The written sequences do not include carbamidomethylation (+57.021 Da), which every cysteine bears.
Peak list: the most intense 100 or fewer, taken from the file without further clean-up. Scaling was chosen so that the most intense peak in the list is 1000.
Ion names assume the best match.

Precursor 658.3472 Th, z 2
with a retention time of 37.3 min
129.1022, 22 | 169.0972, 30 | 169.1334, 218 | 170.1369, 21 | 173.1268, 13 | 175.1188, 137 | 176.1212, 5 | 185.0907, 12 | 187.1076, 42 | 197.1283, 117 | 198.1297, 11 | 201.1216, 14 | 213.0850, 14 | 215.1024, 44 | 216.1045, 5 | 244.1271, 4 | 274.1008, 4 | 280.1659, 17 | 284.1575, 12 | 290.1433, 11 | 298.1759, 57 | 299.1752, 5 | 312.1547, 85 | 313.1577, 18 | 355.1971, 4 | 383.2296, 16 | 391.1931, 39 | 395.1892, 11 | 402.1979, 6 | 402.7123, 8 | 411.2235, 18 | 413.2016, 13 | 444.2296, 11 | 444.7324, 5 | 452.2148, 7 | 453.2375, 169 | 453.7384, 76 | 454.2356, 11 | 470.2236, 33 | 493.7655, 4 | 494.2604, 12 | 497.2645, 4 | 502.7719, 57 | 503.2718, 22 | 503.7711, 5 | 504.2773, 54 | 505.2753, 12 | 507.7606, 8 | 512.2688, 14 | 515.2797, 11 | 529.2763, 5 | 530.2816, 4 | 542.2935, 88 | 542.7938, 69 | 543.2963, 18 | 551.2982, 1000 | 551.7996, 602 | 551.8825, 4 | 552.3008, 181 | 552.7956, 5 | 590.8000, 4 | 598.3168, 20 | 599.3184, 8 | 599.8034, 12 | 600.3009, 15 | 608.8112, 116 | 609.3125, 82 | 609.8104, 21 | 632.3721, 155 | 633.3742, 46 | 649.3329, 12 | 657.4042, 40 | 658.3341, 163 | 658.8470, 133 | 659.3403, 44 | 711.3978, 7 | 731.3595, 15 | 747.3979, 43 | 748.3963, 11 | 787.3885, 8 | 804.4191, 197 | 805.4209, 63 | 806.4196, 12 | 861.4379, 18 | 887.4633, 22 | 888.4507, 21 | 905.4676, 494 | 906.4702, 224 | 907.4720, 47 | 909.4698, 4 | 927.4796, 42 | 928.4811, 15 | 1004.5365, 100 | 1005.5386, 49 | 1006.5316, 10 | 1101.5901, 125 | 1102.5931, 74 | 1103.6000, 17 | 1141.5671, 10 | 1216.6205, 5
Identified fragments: int. PV-CO (169.1334); int. PV-CO iso1 (170.1369); int. VT-CO (173.1268); y1 (175.1188); y1 iso1 (176.1212); int. DP-CO (185.0907); a2 (187.1076); int. PV (197.1283); int. PV iso1 (198.1297); int. VT (201.1216); int. DP (213.0850); b2 (215.1024); b2 iso1 (216.1045); int. DK (244.1271); int. TGD (274.1008); int. PVT-H2O (280.1659); a3 (284.1575); y2 (290.1433); int. PVT (298.1759); b3 (312.1547); b3 iso1 (313.1577); int. PVTG (355.1971); a4 (383.2296); y3 (391.1931); int. TGDK (402.1979); y7++ (402.7123); b4 (411.2235); int. DPVT (413.2016); y8-H2O++ (444.2296); y8-H2O++ iso1 (444.7324); y8++ (453.2375); y8++ iso1 (453.7384); y8++ iso2 (454.2356); int. PVTGD (470.2236); y9-H2O++ (493.7655); b5-H2O (494.2604); y9++ (502.7719); y9++ iso1 (503.2718); y9++ iso2 (503.7711); y4 (504.2773); b5 (512.2688); y10-H2O++ (542.2935); y10-H2O++ iso1 (542.7938); y10-H2O++ iso2 (543.2963); y10++ (551.2982); y10++ iso1 (551.7996); y10++ iso2 (552.3008); int. PVTGDK (598.3168); int. PVTGDK iso1 (599.3184); y11-H2O++ (599.8034); y11-NH3++ (600.3009); y11++ (608.8112); y11++ iso1 (609.3125); y11++ iso2 (609.8104); y5 (632.3721); y5 iso1 (633.3742); y6 (747.3979); y6 iso1 (748.3963); y7-NH3 (787.3885); y7 (804.4191); y7 iso1 (805.4209); y7 iso2 (806.4196); y8-H2O (887.4633); y8 (905.4676); y8 iso1 (906.4702); y8 iso2 (907.4720); y9 (1004.5365); y9 iso1 (1005.5386); y10 (1101.5901); y10 iso1 (1102.5931); y10 iso2 (1103.6000); b11 (1141.5671); y11 (1216.6205)
Top hit: VDPVTGDKLTDR
Chance of being right: 0.99
Modified residues: none | Formula: C55H94N16O21 | Mass error: +1.4 ppm | Source protein: Nitric oxide synthase-interacting protein (NOSIP, Q9Y314) | Organism: Homo sapiens | Measured neutral mass: 1314.680 Da

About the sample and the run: The biological source of the sample is Homo sapiens. The method of fragmentation was HCD.